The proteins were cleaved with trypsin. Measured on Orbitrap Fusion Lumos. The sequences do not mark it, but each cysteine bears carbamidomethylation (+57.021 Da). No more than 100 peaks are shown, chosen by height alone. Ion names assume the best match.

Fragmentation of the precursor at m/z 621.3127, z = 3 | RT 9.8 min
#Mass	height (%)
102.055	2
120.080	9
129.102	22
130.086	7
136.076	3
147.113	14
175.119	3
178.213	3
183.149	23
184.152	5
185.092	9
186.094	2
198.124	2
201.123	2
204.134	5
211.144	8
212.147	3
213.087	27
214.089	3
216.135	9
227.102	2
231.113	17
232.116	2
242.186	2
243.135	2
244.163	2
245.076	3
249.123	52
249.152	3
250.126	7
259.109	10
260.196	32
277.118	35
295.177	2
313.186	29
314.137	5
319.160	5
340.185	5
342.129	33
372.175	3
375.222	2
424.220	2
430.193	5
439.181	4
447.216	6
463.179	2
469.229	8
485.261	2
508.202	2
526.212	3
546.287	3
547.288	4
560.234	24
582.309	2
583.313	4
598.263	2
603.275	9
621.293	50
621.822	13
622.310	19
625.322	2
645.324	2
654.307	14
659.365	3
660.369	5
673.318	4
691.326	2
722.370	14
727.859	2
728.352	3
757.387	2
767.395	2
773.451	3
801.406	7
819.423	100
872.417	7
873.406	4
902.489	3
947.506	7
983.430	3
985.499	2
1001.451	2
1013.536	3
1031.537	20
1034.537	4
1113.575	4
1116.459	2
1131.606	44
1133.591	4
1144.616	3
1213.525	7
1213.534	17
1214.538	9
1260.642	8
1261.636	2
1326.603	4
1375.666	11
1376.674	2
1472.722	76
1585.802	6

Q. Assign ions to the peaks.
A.
  102.055 a1
  120.080 F immonium
  129.102 y1-H2O
  130.086 y1-NH3
  136.076 Y immonium
  147.113 y1
  183.149 int. IP-CO
  184.152 int. IP-CO M+1
  185.092 int. PS
  186.094 int. PS M+1
  198.124 int. SK-H2O
  211.144 int. IP
  212.147 int. IP M+1
  213.087 int. PD
  214.089 int. PD M+1
  216.135 int. SK
  227.102 int. EP
  242.186 y2-H2O
  245.076 int. DE
  249.123 a2
  250.126 a2 M+1
  259.109 b2-H2O
  260.196 y2
  277.118 b2
  295.177 int. PSK-H2O
  313.186 int. PSK
  342.129 int. PDE
  375.222 y3
  439.181 int. PDEP
  463.179 int. PSYD
  526.212 int. PDEPS
  560.234 int. PPSYD
  625.322 y5
  654.307 b12-NH3^2+
  673.318 int. PPSYDI
  722.370 y6
  727.859 y13-H2O^2+
  728.352 y13-NH3^2+
  801.406 y7-H2O
  819.423 y7
  947.506 y8
  1034.537 y9
  1113.575 y10-H2O
  1131.606 y10
  1260.642 y11
  1261.636 y11 M+1
  1375.666 y12
  1376.674 y12 M+1
  1472.722 y13
  1585.802 y14

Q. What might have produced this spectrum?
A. EFIPDEPSKPPSYDIK [0.99]

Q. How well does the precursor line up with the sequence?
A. Error in ppm: +0.9 (calculated m/z 621.3121).

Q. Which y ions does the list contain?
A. y1, y2, y3, y5, y6, y7, y8, y9, y10, y11, y12, y13 and y14.

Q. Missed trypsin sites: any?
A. None.